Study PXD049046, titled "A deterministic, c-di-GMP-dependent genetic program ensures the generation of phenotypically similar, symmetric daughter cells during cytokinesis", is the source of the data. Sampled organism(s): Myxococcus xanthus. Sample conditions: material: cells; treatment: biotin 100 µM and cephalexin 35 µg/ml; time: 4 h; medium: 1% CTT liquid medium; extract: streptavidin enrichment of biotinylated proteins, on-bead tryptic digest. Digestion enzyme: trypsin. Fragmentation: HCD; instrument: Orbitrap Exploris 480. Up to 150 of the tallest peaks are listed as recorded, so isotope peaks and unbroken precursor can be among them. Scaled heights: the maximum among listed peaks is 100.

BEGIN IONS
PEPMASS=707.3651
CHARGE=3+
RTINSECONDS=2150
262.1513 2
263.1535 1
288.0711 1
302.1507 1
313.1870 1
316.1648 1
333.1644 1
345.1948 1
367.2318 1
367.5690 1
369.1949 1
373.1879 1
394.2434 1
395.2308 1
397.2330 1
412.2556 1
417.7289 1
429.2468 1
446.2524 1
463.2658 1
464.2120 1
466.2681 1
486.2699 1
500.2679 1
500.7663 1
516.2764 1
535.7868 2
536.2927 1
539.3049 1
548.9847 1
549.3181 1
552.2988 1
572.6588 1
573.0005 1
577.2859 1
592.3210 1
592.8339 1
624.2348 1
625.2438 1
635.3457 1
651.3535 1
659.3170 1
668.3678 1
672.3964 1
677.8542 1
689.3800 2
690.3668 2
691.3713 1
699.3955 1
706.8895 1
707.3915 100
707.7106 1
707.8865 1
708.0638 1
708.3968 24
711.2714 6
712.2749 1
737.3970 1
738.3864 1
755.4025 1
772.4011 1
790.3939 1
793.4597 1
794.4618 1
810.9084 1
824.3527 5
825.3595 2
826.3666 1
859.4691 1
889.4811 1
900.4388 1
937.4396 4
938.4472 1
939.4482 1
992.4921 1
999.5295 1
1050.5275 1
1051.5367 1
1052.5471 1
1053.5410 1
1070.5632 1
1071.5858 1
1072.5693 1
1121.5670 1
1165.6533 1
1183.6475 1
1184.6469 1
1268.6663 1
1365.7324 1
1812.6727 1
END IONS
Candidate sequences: {"QALVAGQSPFAIILSC[Carbamidomethyl]SDSR": "firm, 99%"}
Formula: C91H150N26O30S
Mass error: +0.1 ppm
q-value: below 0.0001
Explained peaks: 262.1513 is y2, 263.1535 is y2 isotope, 313.1870 is b3, 316.1648 is int. PFA, 394.2434 is b4-H2O, 395.2308 is b4-NH3, 412.2556 is b4, 429.2468 is int. PFAI, 464.2120 is y4, 466.2681 is b5-NH3, 624.2348 is y5, 625.2438 is y5 isotope, 651.3535 is b7-NH3, 668.3678 is b7, 711.2714 is y6, 712.2749 is y6 isotope, 737.3970 is b8-H2O, 738.3864 is b8-NH3, 755.4025 is b8, 824.3527 is y7, 825.3595 is y7 isotope, 826.3666 is y7 2nd isotope, 937.4396 is y8, 938.4472 is y8 isotope, 939.4482 is y8 2nd isotope, 999.5295 is b10, 1050.5275 is y9, 1051.5367 is y9 isotope, 1052.5471 is y9 2nd isotope, 1070.5632 is b11, 1121.5670 is y10, 1165.6533 is b12-H2O, 1183.6475 is b12, 1184.6469 is b12 isotope